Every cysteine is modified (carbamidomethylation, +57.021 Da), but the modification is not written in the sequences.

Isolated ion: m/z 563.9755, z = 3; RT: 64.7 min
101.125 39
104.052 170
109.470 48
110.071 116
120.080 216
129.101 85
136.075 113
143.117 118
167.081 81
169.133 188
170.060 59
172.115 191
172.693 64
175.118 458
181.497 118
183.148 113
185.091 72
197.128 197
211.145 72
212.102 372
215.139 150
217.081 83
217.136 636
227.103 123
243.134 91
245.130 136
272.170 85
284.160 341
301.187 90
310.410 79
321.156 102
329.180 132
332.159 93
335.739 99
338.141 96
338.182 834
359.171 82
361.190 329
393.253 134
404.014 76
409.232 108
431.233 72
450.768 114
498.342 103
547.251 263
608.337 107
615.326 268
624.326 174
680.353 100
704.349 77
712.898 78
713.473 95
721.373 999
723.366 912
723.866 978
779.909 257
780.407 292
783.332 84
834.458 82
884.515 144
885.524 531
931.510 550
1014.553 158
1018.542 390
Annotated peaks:
175.118: y1+
409.232: y3+
624.326: y6+
721.373: y7+
361.190: y7++
834.458: y8+
931.510: y9+
1018.542: y10+
329.180: b4+
704.349: y7-NH3+
212.102: b3-H2O+
301.187: a4+
284.160: PVS internal
110.071: imm(H)
120.080: imm(F)
ID: GTAVFPVSPLPGSAPHR
Chance of being right: 0.99
Runners-up: nothing close
Calculated mass: 1688.8998 Da
Precursor mass error: +2.9 ppm
Bond coverage: 8 of 16
Order not shown by the fragments: G1-V4, F5-V7, G12-A14, P15-H16

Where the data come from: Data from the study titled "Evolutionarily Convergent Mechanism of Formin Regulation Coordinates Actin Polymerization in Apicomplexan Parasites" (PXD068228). Sample organism: Toxoplasma gondii ME49. Protein digestion was performed with trypsin. What were the spectra measured on? Orbitrap Eclipse.